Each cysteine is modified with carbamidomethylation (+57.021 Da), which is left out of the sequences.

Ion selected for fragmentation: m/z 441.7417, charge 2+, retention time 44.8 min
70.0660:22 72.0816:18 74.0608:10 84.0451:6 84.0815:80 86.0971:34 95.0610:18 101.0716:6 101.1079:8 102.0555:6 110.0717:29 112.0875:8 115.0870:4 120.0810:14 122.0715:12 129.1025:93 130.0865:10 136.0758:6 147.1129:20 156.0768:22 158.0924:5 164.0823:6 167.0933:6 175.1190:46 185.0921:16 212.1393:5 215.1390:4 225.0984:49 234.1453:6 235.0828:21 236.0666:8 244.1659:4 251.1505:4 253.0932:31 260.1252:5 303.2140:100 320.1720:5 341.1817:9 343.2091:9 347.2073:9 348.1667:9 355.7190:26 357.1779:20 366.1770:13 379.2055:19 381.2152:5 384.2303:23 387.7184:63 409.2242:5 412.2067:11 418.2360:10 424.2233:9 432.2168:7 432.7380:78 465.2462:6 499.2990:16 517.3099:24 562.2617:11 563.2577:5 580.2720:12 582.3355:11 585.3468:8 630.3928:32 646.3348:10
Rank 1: N(+0.98)HIVDKR
Reliability: 99%
Formula: C37H63N13O12 | Calculated mass: 881.4719 Da | Precursor mass error: -3.5 ppm | Backbone bonds with an ion: 6 of 6 | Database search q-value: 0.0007 | Order not shown by the fragments: none
Explained peaks:
72.0816,V immonium
84.0815,K-NH3 immonium
86.0971,L/I immonium
101.1079,K immonium
110.0717,H immonium
112.0875,R-NH3 immonium
158.0924,y1-NH3+
175.1190,y1+
225.0984,a2+
235.0828,b2-H2O+
236.0666,b2-NH3+
251.1505,int HI
253.0932,b2+
303.2140,y2+
348.1667,b3-H2O+
366.1770,b3+
384.2303,y6++
432.7380,prec-H2O++
465.2462,b4+
499.2990,y4-H2O+
517.3099,y4+
562.2617,b5-H2O+
580.2720,b5+
630.3928,y5+

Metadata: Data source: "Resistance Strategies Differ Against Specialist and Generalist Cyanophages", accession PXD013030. Sample details: organism: Synechococcus; treatment: cyanophage infection. Proteins were proteolysed with trypsin. The fragmentation method was HCD, and the measurements were made on Q Exactive.